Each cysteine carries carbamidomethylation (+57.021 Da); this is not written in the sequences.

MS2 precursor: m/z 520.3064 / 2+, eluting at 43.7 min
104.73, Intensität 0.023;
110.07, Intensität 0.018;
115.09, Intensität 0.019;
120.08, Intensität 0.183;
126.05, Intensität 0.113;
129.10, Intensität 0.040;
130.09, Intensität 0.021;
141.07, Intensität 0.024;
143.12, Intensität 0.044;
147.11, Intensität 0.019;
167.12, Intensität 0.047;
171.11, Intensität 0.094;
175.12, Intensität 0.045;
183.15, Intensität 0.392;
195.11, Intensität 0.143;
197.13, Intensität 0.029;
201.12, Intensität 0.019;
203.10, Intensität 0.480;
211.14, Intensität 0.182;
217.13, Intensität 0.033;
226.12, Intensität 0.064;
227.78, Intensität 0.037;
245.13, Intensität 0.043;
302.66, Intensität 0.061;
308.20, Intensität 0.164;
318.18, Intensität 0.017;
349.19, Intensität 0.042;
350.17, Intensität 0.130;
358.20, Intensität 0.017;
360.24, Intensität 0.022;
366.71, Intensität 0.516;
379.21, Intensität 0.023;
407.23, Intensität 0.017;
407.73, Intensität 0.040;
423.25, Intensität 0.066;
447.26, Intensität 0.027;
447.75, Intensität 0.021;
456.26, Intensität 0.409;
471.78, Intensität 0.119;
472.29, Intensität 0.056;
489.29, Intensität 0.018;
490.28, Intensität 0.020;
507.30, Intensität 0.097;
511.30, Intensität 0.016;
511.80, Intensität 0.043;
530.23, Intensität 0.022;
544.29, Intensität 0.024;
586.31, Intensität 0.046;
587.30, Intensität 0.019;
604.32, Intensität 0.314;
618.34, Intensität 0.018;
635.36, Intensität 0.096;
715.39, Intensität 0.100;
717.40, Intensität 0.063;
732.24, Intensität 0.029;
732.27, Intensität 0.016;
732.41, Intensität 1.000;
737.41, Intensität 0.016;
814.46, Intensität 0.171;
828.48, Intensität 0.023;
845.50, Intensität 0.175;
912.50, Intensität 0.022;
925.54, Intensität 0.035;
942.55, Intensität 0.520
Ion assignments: y1 +K (147.11), y3 +GR (360.24), y4 +F (507.30), y5 +Q (635.36), y5(2+) (318.18), y6 +P (732.41), y6(2+) (366.71), y7 +L (845.50), y7(2+) (423.25), y8 +P (942.55), y8(2+) (471.78), b2 +PP (195.11), b3 +L (308.20), b7 (737.41), b8(2+) +R (447.26), y1-H2O (129.10), y1-NH3 (130.09), y4-H2O (489.29), y4-NH3 (490.28), y5-NH3 (618.34), y6-NH3 (715.39), y6-NH3(2+) (358.20), y7-NH3 (828.48), y8-NH3 (925.54), a2 (167.12), prec-H2O(2+) (511.30), prec-NH3(2+) (511.80), internal PL-CO (183.15), internal PL (211.14), internal PQ (226.12), internal PQFGR (586.31), Imm-F (120.08)
Likeliest peptide: PPLPQFGRK
Certainty: 0.99
Modified residues: none | Chemical formula: C49H78N14O11 | Precursor mass error: +0.8 ppm | Share of listed intensity explained: 63% | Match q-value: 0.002 | Peptide ends: one end was not made by the enzyme | Order not shown by the fragments: none

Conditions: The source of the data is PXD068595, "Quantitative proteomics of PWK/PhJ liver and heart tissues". Species sampled: Mus musculus. Recorded for this sample: strain: PWK/PhJ; material: heart. Digestion protease: trypsin. The mass spectrometer used was Orbitrap Exploris 480, with HCD as the fragmentation method.